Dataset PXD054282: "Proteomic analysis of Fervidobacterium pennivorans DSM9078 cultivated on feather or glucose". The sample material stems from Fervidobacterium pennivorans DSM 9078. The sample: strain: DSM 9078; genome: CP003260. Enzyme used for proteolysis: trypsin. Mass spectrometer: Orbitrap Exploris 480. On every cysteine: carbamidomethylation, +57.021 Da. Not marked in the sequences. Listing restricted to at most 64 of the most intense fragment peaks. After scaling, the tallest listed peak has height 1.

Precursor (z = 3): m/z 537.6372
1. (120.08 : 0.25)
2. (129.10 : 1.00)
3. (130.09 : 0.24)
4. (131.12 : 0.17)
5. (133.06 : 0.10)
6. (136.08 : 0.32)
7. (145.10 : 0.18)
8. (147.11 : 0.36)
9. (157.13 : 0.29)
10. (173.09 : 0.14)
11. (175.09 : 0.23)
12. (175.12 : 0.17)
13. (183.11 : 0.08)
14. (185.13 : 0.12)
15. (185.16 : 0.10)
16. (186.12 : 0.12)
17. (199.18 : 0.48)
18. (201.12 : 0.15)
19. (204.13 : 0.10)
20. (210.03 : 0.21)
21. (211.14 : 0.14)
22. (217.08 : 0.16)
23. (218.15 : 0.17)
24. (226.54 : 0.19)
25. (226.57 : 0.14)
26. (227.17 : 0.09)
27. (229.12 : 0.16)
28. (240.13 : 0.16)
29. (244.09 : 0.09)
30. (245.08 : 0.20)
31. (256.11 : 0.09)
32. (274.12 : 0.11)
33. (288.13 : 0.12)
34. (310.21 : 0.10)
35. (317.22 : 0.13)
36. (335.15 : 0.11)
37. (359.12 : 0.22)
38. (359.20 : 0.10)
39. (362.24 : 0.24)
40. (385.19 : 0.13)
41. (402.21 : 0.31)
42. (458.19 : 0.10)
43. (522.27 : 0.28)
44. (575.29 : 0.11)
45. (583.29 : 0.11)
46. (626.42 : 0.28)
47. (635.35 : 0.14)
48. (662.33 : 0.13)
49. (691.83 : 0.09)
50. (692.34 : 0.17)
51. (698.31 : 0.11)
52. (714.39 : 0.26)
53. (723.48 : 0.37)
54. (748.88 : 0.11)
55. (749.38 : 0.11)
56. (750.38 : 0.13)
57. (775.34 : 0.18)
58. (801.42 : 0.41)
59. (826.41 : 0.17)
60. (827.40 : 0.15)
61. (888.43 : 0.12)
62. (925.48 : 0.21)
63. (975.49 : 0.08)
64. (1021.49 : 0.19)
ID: ATTDEKELPPLVLGK
ID confidence: firm, 99%
Mods: none; Backbone bonds with an ion: 7 of 14; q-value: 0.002; From protein: UDP-3-O-(3-hydroxymyristoyl) glucosamine N-acyltransferase (Ferpe_0151, H9U9W1); Location: 67-81; Taxon: Fervidobacterium pennivorans
Peak identities: 147.11 is y1; 204.13 is y2; 317.22 is y3; 626.42 is y6; 723.48 is y7; 362.24 is y7 2+; 173.09 is b2; 775.34 is b7; 888.43 is b8; 129.10 is y1-H2O; 130.09 is y1-NH3; 186.12 is y2-H2O; 145.10 is a2